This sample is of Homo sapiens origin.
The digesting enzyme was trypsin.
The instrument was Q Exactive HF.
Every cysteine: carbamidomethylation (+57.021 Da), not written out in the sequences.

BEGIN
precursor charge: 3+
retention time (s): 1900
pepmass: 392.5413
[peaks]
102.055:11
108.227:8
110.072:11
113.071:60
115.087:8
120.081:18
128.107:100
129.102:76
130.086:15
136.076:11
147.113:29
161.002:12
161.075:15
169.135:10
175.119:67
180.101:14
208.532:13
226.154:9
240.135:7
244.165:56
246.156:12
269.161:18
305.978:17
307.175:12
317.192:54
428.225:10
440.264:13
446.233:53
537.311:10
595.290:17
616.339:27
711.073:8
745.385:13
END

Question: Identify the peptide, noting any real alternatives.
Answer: KKTEEENAAR
Probability correct: 90%

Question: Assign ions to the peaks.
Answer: 129.102 [b2++] | 175.119 [y1] | 317.192 [y3] | 246.156 [y2] | 102.055 [immonium E]

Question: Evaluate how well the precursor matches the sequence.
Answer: Theoretical m/z 392.5387; mass error +6.7 ppm.

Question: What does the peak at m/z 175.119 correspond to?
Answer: At m/z 175.119: y1, corresponding to the last residue (R), charge 1+.

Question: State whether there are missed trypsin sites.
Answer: Missed cleavage count: 2; located after K1 and K2.